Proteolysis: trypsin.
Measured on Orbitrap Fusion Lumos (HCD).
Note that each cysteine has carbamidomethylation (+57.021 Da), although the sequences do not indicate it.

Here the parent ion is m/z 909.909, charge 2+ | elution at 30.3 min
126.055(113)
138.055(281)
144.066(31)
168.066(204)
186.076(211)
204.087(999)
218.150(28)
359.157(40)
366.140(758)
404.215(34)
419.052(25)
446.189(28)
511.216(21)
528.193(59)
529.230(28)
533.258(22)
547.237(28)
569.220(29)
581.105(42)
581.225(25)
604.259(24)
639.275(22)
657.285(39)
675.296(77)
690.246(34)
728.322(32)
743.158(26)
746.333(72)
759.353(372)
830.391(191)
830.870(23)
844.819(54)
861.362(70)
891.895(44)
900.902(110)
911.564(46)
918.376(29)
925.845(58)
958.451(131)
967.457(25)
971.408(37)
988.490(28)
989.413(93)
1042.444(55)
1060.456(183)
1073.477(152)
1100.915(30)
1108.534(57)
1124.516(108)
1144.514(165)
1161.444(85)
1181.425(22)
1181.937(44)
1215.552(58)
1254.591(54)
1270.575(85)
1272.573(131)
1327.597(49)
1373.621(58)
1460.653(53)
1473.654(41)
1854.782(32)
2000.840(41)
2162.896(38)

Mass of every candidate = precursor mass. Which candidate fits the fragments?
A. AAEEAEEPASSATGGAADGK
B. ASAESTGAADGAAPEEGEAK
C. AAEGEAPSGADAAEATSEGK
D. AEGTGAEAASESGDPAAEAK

(B)

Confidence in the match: very strong, 99%
Peak identities: 759.353 (y7), 830.391 (y8), 1060.456 (b13), 1144.514 (y12), 1073.477 (y11), 1272.573 (y14), 958.451 (y10), 900.902 (parent-H2O(2+)), 989.413 (b12), 675.296 (b8), 746.333 (b9), 861.362 (b10), 1215.552 (y13), 1373.621 (y15), 1042.444 (b13-H2O), 1460.653 (y16), 359.157 (b4), 657.285 (b8-H2O), 971.408 (b12-H2O), 404.215 (y4), 728.322 (b9-H2O), 918.376 (b11), 547.237 (b6), 218.150 (y2), 529.230 (b6-H2O), 446.189 (b5), 604.259 (b7), 830.870 (y18(2+)), 533.258 (y5)